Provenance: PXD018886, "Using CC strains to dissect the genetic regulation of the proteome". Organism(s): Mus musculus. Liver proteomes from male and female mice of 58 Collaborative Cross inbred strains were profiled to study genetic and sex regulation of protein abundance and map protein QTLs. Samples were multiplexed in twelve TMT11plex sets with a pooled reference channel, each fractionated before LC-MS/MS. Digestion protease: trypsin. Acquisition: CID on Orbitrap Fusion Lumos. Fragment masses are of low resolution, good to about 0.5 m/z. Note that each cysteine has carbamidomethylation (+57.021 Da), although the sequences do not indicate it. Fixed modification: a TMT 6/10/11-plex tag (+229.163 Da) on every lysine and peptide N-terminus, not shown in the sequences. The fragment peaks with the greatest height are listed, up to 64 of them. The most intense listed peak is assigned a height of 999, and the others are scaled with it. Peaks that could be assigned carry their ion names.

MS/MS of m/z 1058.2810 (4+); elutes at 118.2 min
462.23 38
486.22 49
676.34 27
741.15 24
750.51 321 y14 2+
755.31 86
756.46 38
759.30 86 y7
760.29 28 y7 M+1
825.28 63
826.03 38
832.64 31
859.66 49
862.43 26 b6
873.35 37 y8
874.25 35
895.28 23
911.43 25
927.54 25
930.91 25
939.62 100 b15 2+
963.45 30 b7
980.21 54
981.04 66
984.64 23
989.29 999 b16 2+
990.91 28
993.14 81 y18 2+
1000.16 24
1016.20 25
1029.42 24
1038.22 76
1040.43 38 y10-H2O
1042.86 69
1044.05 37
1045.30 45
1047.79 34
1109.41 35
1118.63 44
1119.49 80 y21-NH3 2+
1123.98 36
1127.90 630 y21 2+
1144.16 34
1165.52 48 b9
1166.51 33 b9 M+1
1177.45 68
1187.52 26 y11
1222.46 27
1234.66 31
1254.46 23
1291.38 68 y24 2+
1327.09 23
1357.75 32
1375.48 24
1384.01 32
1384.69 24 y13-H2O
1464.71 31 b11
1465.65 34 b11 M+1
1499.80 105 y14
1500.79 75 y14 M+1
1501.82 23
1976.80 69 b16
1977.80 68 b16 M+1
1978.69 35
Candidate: LFATEATSDWLNANNVPATPVAW[Dioxidation]PSQEGQNPSLSSIR (uncertain, 40%)